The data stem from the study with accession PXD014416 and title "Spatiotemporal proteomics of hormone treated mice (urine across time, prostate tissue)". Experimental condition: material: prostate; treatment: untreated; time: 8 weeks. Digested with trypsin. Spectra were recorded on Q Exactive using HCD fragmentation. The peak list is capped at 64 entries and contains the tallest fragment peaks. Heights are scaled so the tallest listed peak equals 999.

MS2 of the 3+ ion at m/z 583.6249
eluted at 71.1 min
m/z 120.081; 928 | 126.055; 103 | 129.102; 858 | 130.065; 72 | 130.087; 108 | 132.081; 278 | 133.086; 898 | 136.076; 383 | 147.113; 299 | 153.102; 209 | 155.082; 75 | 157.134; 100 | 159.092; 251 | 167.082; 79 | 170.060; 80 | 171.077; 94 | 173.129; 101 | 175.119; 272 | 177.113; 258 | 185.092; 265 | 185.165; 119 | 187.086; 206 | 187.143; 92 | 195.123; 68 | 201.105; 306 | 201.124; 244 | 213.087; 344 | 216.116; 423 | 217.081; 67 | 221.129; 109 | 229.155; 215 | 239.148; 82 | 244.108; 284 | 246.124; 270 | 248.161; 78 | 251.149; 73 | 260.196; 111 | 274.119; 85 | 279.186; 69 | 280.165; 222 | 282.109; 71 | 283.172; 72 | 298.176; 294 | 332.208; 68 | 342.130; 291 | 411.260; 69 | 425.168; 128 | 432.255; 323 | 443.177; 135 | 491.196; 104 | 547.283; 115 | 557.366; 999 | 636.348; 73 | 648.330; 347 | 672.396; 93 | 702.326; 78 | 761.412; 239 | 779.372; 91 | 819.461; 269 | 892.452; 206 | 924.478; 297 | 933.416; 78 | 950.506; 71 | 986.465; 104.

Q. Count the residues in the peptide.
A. 15 residues long.

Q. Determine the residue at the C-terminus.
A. Residue: lysine (K).

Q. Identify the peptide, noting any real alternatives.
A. MKPDETPMFDPSLLK, very high

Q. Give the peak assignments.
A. imm(F) 120.081, y1-18 129.102, y1-17 130.087, y1 147.113, y3^2 187.143, y2 260.196, y5^2 279.186, internal-PSL-18 280.165, internal-PSL 298.176, internal-PDE 342.130, internal-PSLL 411.260, internal-PDET 443.177, internal-PMFD 491.196, y5 557.366, y6 672.396, b6 702.326, y7 819.461, y8 950.506

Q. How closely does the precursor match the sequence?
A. The error is +0.2 ppm, given a calculated m/z of 583.6248.

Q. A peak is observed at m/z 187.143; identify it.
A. The peak at m/z 187.143 belongs to y3^2, i.e. the last 3 residues (LLK), charge 2+.